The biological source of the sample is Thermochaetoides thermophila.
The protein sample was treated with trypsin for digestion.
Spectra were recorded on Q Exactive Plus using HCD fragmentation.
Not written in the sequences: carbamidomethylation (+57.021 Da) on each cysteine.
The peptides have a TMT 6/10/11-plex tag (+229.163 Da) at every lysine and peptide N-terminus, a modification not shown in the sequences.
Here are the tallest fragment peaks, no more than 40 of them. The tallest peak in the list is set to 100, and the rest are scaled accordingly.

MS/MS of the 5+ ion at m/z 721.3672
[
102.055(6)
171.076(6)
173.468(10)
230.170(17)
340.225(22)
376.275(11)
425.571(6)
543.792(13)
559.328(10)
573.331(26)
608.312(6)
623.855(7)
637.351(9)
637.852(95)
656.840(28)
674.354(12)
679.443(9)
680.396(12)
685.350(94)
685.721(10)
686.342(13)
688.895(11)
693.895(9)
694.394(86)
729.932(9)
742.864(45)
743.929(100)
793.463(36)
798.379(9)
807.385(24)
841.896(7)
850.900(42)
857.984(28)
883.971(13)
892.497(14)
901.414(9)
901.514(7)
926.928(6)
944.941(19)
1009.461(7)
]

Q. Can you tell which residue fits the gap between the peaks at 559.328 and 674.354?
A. A gap of 115.026 fits aspartate (D), residue mass 115.027.

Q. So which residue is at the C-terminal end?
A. K, lysine.

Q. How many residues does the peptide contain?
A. Number of residues: 25.

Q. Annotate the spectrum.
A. 376.275 y1 +K, 679.443 y3 +FR, 340.225 y3(2+), 543.792 y6(2+) +YED, 608.312 y7(2+) +E, 656.840 y8(2+) +P, 685.350 y9(2+) +G, 742.864 y10(2+) +D, 807.385 y11(2+) +E, 850.900 y12(2+) +S, 944.941 y14(2+) +ST, 1009.461 y15(2+) +E, 559.328 b3 +LTD, 674.354 b4 +D, 573.331 b6(2+) +NK, 637.852 b7(2+) +E, 694.394 b8(2+) +I, 743.929 b9(2+) +V, 793.463 b10(2+) +V, 857.984 b11(2+) +E, 798.379 y11-18(2+), 841.896 y12-18(2+), 892.497 b12-18(2+), 102.055 imm. E, 230.170 intact tag

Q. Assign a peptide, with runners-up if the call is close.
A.
- LTDDNKEIVVESTSEDGPEYEDFRK, 0.99

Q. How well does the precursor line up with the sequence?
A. Compared with the calculated m/z (721.3722), the error amounts to -6.9 ppm.

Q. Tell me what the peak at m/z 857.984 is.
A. m/z 857.984 is labelled b11(2+), which refers to the first 11 residues (LTDDNKEIVVE), charge 2+.

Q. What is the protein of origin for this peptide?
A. Cofilin (CTHT_0006070, G0RYB2, Chaetomium thermophilum), residues 32 to 56.